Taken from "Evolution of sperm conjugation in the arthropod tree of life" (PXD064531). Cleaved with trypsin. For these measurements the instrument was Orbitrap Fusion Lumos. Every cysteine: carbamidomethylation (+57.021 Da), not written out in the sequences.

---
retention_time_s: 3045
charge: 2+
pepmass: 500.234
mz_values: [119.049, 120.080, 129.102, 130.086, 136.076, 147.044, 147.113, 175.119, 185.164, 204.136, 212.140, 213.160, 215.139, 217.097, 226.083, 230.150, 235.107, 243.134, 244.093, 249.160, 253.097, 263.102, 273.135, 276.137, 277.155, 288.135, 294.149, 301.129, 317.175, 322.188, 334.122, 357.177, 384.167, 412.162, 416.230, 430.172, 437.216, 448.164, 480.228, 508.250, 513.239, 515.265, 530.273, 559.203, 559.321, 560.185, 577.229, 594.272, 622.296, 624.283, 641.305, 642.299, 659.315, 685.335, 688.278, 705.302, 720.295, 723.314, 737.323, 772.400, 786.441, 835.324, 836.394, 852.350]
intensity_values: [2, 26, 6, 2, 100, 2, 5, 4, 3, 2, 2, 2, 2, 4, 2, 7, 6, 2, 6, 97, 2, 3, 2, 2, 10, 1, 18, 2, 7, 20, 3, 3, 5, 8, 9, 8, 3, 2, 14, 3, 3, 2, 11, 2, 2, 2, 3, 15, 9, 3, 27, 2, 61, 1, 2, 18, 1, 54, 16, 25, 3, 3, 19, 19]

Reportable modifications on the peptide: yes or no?
Yes, it bears oxidation on M6.

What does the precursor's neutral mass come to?
It is 998.453 Da, since (m/z − 1.00728) × 2 gives that value.

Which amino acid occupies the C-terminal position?
Lysine, symbol K.

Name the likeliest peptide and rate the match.
YIENWM(ox)K 0.99

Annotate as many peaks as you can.
  147.113 y1 +K
  294.149 y2 +M(ox)
  480.228 y3 +W
  594.272 y4 +N
  723.314 y5 +E
  836.394 y6 +I
  277.155 b2 +YI
  129.102 y1-H2O
  130.086 y1-NH3
  230.150 y2-CH4SO
  276.137 y2-H2O
  416.230 y3-CH4SO
  530.273 y4-CH4SO
  659.315 y5-CH4SO
  705.302 y5-H2O
  772.400 y6-CH4SO
  249.160 a2
  215.139 int IE-CO
  226.083 int EN-H2O
  243.134 int IE
  244.093 int EN
  273.135 int NW-CO
  301.129 int NW
  334.122 int WM(ox)
  357.177 int IEN
  412.162 int ENW-H2O
  430.172 int ENW
  448.164 int NWM(ox)
  136.076 Y immonium
Further peaks fit a co-eluting peptide: FDDNADFR [z=2] - y1 175.119, b2 263.102, y2 322.188, y3 437.216, y4 508.250, y5 622.296, y6 737.323, y7 852.350